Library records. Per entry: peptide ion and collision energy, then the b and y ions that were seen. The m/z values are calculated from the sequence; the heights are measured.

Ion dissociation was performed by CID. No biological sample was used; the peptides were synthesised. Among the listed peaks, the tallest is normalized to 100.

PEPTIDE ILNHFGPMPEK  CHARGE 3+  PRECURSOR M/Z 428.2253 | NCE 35
528.750 | 100 y9++
585.292 | 70 y10++
227.175 | 12 b2
373.208 | 10 y3
601.301 | 5 y5
301.154 | 5 y5++
658.323 | 4 y6
403.199 | 4 y7++
478.277 | 3 b4
471.729 | 3 y8++
805.391 | 2 y7
390.214 | 2 b7++
682.367 | 2 b6
455.734 | 2 b8++
504.249 | 1 y4
504.260 | 1 b9++
910.460 | 1 b8
341.218 | 1 b3
147.113 | 1 y1
239.642 | 1 b4++
187.108 | 1 y3++
625.346 | 1 b5
252.628 | 1 y4++
329.665 | 1 y6++
942.450 | 1 y8
276.155 | 1 y2

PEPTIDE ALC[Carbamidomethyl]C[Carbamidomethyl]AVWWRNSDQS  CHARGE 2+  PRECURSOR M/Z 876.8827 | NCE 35
1078.470 | 100 y8
824.361 | 98 b13++
706.311 | 73 y6
892.391 | 65 y7
675.295 | 56 b6
861.375 | 45 b7
1047.454 | 43 b8
784.822 | 42 y12++
1203.555 | 23 b9
760.332 | 22 b12++
1177.538 | 17 y9
1519.657 | 15 b12
1317.598 | 13 b10
1404.630 | 12 b11
576.227 | 11 b5
659.303 | 9 b10++
1248.576 | 8 y10
550.210 | 8 y5
1408.606 | 8 y11
841.364 | 7 y13++
345.159 | 5 b3
505.190 | 4 b4
436.167 | 4 y4
702.819 | 3 b11++
602.281 | 2 b9++
349.135 | 2 y3
589.273 | 2 y9++
1568.637 | 1 y12
624.791 | 1 y10++

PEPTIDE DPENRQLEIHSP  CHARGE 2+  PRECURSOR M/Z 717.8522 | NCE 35
660.321 | 100 b11++
660.339 | 100 y11++
616.805 | 17 b10++
1095.543 | 6 b9
612.274 | 6 b5
982.459 | 5 b8
695.372 | 3 y6
547.291 | 3 y9++
453.246 | 2 y4
582.288 | 2 y5
853.416 | 2 b7
340.162 | 1 y3
548.275 | 1 b9++
1232.602 | 1 b10
823.431 | 1 y7
979.532 | 1 y8
740.332 | 1 b6
491.733 | 1 b8++
456.173 | 1 b4
1222.617 | 1 y10
427.212 | 1 b7++
342.130 | 1 b3
1093.575 | 1 y9
412.219 | 1 y7++
348.190 | 1 y6++
213.087 | 1 b2
1319.634 | 1 b11
1319.670 | 1 y11
203.103 | 1 y2